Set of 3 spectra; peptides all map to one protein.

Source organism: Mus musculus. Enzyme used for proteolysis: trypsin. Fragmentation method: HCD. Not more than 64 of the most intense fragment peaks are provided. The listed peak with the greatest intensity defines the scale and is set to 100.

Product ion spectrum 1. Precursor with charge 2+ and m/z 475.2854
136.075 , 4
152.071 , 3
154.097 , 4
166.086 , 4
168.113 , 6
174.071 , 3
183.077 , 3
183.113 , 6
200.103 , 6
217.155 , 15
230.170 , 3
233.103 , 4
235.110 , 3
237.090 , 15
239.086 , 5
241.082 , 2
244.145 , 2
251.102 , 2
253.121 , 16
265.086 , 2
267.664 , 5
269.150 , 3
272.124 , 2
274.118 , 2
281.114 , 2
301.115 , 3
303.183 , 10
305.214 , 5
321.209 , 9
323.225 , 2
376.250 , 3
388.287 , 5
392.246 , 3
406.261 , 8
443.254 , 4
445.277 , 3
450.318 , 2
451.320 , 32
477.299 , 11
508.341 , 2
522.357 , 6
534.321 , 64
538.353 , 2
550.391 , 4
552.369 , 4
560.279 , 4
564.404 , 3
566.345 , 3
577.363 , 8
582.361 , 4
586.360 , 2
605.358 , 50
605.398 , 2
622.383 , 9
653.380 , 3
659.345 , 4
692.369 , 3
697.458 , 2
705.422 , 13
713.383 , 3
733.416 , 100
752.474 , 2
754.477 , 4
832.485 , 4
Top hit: [TMTpro]-TAGAQVV
Confidence in the match: 98%
What each peak is:
| m/z | ion |
|---|---|
| 217.155 | y2 |
| 406.261 | b1 |
| 477.299 | b2 |
| 534.321 | b3 |
| 605.358 | b4 |
| 733.416 | b5 |
| 832.485 | b6 |
| 577.363 | a4 |
| 705.422 | a5 |
| 200.103 | int AQ |
| 305.214 | tag ion |

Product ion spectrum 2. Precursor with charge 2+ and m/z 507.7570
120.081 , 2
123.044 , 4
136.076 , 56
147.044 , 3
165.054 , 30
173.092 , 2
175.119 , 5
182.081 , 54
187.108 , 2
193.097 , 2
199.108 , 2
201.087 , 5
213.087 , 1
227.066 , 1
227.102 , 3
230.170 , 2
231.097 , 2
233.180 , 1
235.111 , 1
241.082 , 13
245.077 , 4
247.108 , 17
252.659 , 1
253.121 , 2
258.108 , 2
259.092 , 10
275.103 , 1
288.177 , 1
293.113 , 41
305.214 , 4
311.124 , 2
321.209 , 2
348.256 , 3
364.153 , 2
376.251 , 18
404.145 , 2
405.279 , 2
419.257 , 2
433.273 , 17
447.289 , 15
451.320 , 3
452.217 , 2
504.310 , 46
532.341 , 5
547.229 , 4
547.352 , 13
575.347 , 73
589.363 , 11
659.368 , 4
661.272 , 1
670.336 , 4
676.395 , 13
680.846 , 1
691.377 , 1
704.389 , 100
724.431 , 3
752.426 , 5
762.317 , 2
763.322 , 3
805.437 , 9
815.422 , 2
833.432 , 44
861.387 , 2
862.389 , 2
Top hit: [TMTpro]-AAGAEEY
Confidence in the match: 99%
What each peak is:
| m/z | ion |
|---|---|
| 182.081 | y1 |
| 311.124 | y2 |
| 376.251 | b1 |
| 447.289 | b2 |
| 504.310 | b3 |
| 575.347 | b4 |
| 704.389 | b5 |
| 833.432 | b6 |
| 293.113 | y2-H2O |
| 815.422 | b6-H2O |
| 348.256 | a1 |
| 547.352 | a4 |
| 676.395 | a5 |
| 805.437 | a6 |
| 173.092 | int AE-CO |
| 201.087 | int AE |
| 231.097 | int EE-CO |
| 241.082 | int EE-H2O |
| 258.108 | int GAE |
| 259.092 | int EE |
| 136.076 | imm(Y) |
| 305.214 | tag ion |

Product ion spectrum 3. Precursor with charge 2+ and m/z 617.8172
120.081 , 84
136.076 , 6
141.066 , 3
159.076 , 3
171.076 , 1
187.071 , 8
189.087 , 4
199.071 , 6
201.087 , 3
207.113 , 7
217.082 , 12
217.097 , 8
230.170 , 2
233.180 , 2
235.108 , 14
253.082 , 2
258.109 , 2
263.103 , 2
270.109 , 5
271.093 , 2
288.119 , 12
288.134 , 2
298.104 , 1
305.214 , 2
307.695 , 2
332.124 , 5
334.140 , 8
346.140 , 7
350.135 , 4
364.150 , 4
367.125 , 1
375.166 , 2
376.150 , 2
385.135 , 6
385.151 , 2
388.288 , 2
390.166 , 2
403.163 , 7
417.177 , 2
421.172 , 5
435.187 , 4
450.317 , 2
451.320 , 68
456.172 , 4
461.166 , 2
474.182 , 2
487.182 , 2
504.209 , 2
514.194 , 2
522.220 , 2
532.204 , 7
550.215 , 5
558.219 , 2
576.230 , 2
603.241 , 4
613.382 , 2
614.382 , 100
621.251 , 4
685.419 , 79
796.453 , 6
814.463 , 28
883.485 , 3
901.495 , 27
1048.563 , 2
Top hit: ADFSEAYK[TMTpro]
Confidence in the match: 99%
What each peak is:
| m/z | ion |
|---|---|
| 451.320 | y1 |
| 614.382 | y2 |
| 685.419 | y3 |
| 814.463 | y4 |
| 901.495 | y5 |
| 1048.563 | y6 |
| 187.071 | b2 |
| 334.140 | b3 |
| 421.172 | b4 |
| 550.215 | b5 |
| 621.251 | b6 |
| 796.453 | y4-H2O |
| 883.485 | y5-H2O |
| 403.163 | b4-H2O |
| 532.204 | b5-H2O |
| 603.241 | b6-H2O |
| 159.076 | a2 |
| 522.220 | a5 |
| 189.087 | int SE-CO |
| 199.071 | int SE-H2O |
| 201.087 | int EA |
| 207.113 | int FS-CO |
| 217.082 | int SE |
| 217.097 | int FS-H2O |
| 235.108 | int FS |
| 263.103 | int DF |
| 270.109 | int SEA-H2O |
| 288.119 | int SEA |
| 332.124 | int DFS-H2O |
| 346.140 | int FSE-H2O |
| 350.135 | int DFS |
| 364.150 | int FSE |
| 435.187 | int FSEA |
| 120.081 | imm(F) |
| 136.076 | imm(Y) |
| 305.214 | tag ion |

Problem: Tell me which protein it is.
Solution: 2',3'-cyclic-nucleotide 3'-phosphodiesterase (Cnp, P16330).

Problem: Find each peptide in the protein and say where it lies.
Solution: ADFSEAYK (94-101), AAGAEEY (261-267), TAGAQVV (294-300).

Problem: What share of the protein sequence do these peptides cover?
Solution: Coverage 5% (22/420 residues).